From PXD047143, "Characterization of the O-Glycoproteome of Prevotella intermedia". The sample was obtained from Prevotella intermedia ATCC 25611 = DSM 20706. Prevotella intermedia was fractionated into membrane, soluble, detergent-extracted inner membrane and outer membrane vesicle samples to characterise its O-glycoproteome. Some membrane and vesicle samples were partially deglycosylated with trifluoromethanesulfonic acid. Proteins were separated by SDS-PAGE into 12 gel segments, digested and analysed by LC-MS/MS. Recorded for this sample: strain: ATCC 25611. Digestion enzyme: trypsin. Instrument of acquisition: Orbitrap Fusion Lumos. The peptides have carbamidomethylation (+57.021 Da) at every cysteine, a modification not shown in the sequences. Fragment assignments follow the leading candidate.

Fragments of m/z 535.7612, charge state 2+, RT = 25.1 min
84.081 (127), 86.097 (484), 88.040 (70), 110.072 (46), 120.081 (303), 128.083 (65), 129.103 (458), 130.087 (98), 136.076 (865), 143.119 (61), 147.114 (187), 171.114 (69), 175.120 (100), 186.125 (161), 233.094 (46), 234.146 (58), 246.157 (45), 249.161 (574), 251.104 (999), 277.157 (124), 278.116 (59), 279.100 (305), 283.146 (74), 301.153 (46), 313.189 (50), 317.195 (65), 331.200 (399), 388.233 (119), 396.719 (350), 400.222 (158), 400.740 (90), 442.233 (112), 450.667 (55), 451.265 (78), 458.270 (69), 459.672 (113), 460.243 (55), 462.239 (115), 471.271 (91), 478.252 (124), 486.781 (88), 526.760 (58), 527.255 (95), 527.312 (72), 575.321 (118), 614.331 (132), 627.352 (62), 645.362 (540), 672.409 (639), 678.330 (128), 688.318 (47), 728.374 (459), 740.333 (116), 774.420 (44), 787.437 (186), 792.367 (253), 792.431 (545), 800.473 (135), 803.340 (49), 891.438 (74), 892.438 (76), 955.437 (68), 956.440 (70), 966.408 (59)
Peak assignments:
251.104 → a2
136.076 → imm. Y
792.431 → y7
645.362 → y6
129.103 → y1-H2O
331.200 → y3
396.719 → y7^2
279.100 → b2
120.081 → imm. F
147.114 → y1
186.125 → int(GK)
84.081 → imm. K-NH3
478.252 → y8^2
740.333 → b6
462.239 → int(FGKE)
442.233 → y4-H2O
130.087 → y1-NH3
527.255 → precursor-NH3^2
88.040 → a1
627.352 → y6-H2O
234.146 → y2
526.760 → precursor-H2O^2
460.243 → y4
313.189 → y3-H2O
774.420 → y7-H2O
Sequences that fit: {"N(deam)YFGKEPSK": "99%"}
Precursor error: -0.2 ppm; Intensity explained: 54%; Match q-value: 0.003; Species: Prevotella intermedia; Observed mass: 1069.508 Da; Stretches of unproven order: G4-K5